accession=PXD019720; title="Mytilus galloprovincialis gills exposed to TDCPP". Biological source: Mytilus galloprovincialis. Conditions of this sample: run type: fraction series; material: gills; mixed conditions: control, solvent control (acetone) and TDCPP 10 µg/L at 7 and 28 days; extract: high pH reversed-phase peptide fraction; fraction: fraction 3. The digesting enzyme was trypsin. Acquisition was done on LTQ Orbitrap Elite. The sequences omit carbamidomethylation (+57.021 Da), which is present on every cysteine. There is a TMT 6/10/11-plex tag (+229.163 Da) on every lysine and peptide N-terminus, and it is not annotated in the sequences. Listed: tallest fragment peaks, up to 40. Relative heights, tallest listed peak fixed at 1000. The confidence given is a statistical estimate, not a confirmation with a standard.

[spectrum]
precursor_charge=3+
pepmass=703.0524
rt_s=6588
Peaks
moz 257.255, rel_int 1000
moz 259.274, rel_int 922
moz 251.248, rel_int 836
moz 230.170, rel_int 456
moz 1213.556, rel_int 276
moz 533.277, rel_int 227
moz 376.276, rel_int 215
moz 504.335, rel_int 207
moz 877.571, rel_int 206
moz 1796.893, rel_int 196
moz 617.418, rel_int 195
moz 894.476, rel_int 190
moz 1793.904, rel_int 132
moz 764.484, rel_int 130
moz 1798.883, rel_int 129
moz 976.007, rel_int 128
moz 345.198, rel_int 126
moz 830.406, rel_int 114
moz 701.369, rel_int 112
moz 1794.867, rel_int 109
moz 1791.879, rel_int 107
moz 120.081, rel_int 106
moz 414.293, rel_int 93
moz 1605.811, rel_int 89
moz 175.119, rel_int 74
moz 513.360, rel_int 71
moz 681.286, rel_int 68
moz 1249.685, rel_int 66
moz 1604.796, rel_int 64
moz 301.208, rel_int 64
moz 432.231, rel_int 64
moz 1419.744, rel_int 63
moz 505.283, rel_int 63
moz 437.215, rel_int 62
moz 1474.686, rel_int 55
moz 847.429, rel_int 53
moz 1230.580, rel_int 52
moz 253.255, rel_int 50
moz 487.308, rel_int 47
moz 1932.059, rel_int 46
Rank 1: DSTPAEREDLFIQK
Certainty: firm, 99%
Modified residues: only the fixed ones
Precursor error: -0.4 ppm
Intensity explained: 36%
Bonds covered: 10 of 13
Source protein: Serine/threonine-protein phosphatase 2A regulatory subunit B (MGAL_10B068260, A0A8B6EUJ4)
Residues: 363-376
Precursor neutral mass: 2106.135 Da
Marked peaks: 120.081 F immonium, 230.170 tag ion, 345.198 b1, 376.276 y1, 432.231 b2, 487.308 y2-NH3, 504.335 y2, 505.283 a3, 533.277 b3, 617.418 y3, 701.369 b5, 764.484 y4, 830.406 b6, 877.571 y5, 1213.556 b9-NH3, 1230.580 b9